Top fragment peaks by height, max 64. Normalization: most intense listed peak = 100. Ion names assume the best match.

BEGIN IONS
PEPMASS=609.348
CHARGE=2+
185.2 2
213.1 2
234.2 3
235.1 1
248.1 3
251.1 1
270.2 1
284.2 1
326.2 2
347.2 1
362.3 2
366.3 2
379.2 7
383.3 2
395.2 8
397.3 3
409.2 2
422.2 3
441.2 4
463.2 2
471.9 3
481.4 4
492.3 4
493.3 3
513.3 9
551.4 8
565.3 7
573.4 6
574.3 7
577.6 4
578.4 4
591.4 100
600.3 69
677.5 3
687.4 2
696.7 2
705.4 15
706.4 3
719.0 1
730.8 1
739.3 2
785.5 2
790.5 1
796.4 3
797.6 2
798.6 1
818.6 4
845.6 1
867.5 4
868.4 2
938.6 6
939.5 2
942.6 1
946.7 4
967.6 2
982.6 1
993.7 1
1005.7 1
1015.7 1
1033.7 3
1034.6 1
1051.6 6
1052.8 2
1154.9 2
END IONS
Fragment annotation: {"185.2": "y1 +R[Label:13C(6)15N(4)]", "513.3": "y4 +IQS", "796.4": "y7 +GPE", "867.5": "y8 +A", "938.6": "y9 +A", "1051.6": "y10 +I", "422.2": "b4", "705.4": "b7 +GPE", "818.6": "b8 +I", "946.7": "b9 +Q", "687.4": "b7-H2O", "677.5": "a7", "600.3": "p-H2O^2", "706.4": "b7 13C", "797.6": "y7 13C", "868.4": "y8 13C", "939.5": "y9 13C", "1052.8": "y10 13C"}
Assignment: R[Label:13C(6)15N(4)]IAAGPEIQSR[Label:13C(6)15N(4)]
Estimated confidence: 0.99
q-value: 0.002; Protein: Ribonuclease J 2 (rnj2, Q99UJ7); Location: 481-491; Taxon: Staphylococcus aureus; Measured neutral mass: 1216.681 Da; Order not fixed by the main ion series: G5-E7

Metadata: The sample material stems from Staphylococcus aureus subsp. aureus str. Newman. Sample conditions: strain: Newman; material: cells; medium: chemically defined medium without methionine; treatment: methionine addition after methionine deprivation; dose: 10 mM methionine. Digestion enzyme: trypsin. MS2 resolution: low (0.5 m/z tolerance).